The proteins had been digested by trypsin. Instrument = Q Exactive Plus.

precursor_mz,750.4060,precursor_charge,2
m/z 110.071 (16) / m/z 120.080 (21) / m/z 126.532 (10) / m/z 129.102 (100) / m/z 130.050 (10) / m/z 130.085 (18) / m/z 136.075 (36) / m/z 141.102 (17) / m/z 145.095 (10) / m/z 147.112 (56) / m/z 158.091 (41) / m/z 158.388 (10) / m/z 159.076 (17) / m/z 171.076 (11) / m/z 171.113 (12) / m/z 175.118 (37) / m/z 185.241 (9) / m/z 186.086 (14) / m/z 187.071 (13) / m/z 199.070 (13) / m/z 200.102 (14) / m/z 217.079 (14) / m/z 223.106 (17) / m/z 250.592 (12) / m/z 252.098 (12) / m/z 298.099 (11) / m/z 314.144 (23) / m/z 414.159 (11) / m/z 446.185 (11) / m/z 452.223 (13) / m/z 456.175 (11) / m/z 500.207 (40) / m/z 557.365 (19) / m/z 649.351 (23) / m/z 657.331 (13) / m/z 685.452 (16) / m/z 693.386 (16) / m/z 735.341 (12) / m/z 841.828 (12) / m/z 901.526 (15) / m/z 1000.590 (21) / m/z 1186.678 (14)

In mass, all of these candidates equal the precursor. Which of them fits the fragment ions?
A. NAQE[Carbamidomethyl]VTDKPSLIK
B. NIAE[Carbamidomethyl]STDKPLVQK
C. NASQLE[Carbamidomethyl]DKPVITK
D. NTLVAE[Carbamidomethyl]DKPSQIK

(A)

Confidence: 90%
Annotation:
147.112 → y1
557.365 → y5
685.452 → y6
901.526 → y8
1000.590 → y9
1186.678 → y10
693.386 → y12(2+)
186.086 → b2
314.144 → b3
500.207 → b4
129.102 → y1-18
130.085 → y1-17
649.351 → y11-17(2+)
158.091 → a2